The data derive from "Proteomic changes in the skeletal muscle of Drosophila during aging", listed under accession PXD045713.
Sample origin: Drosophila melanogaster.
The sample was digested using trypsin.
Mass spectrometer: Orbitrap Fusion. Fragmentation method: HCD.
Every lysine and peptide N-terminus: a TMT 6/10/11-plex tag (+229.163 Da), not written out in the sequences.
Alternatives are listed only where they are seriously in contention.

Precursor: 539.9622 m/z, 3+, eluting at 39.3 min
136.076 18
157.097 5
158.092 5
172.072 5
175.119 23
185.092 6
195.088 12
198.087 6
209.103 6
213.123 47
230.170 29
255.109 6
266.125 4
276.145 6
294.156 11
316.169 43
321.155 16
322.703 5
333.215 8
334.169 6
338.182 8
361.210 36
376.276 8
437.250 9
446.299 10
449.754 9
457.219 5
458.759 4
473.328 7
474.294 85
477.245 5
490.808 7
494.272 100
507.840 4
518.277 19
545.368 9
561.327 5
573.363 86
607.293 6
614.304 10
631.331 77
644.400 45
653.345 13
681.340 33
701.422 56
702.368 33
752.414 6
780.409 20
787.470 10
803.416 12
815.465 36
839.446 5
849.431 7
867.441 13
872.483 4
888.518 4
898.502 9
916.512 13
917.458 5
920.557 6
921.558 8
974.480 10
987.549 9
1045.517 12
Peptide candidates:
1. MLVAGNTAHGVYR | high
Modifications: only the fixed ones; Chemical formula: C68[13C]4H117N20[15N]O19S; Theoretical neutral mass: 1616.8660 Da; Precursor error: -0.8 ppm; Share of listed intensity explained: 77%; Bond coverage: 12 of 12; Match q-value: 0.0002; Precursor neutral mass: 1616.865 Da
Fragment matches: {"136.076": "imm. Y", "157.097": "internal-GV", "158.092": "y1-NH3", "172.072": "internal-GN", "175.119": "y1", "195.088": "internal-HG", "209.103": "internal-AH", "230.170": "whole tag", "266.125": "internal-AHG", "294.156": "internal-HGV", "316.169": "y5²⁺", "321.155": "y2-NH3", "333.215": "a1", "338.182": "y2", "361.210": "b1", "437.250": "y3", "446.299": "a2", "457.219": "internal-HGVY", "474.294": "b2", "477.245": "y4-NH3", "494.272": "y4", "545.368": "a3", "573.363": "b3", "614.304": "y5-NH3", "631.331": "y5", "644.400": "b4", "701.422": "b5", "702.368": "y6", "787.470": "a6", "803.416": "y7", "815.465": "b6", "888.518": "a7", "898.502": "b7-H2O", "916.512": "b7", "917.458": "y8", "974.480": "y9", "987.549": "b8", "1045.517": "y10"}